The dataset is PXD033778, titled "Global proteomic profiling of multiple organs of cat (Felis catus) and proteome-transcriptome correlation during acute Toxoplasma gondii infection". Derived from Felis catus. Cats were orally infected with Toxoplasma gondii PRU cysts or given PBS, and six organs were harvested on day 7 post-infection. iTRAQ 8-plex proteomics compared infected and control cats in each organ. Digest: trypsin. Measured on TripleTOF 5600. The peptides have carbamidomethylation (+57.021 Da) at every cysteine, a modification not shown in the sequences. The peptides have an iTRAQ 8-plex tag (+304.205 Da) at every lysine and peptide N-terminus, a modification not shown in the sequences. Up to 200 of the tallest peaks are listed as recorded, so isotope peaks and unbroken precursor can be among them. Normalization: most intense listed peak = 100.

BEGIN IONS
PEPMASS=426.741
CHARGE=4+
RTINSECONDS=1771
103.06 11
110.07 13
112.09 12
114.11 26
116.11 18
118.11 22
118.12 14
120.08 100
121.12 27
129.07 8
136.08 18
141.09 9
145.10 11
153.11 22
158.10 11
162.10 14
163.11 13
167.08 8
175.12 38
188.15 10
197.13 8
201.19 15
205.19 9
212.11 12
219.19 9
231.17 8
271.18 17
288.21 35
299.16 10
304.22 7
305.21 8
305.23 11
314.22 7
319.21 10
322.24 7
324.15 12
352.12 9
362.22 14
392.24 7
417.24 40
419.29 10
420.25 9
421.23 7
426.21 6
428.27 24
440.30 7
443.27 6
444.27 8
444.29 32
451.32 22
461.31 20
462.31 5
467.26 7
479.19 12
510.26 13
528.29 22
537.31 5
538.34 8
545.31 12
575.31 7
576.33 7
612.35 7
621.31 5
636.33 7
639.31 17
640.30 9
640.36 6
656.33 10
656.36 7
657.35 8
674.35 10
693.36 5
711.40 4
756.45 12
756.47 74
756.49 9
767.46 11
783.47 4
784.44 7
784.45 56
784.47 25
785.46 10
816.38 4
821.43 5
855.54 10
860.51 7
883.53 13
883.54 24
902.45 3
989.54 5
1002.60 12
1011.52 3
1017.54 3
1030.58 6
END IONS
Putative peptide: RPPEVFEQEIR
Certainty: 0.99
Modifications: only the fixed ones
Share of listed intensity explained: 33%
Bonds covered: 8 of 10
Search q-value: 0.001
Peak assignments: 756.47 a4+, 784.45 b4+, 417.24 y3+, 175.12 y1+, 288.21 y2+, 114.11 tag reporter, 118.11 tag reporter, 461.31 b1+, 116.11 tag reporter, 271.18 y2-NH3+, 118.12 tag reporter, 883.53 b5+, 545.31 y4+, 158.10 y1-NH3+, 785.46 b4+ M+1, 674.35 y5+, 656.33 y5-H2O+, 821.43 y6+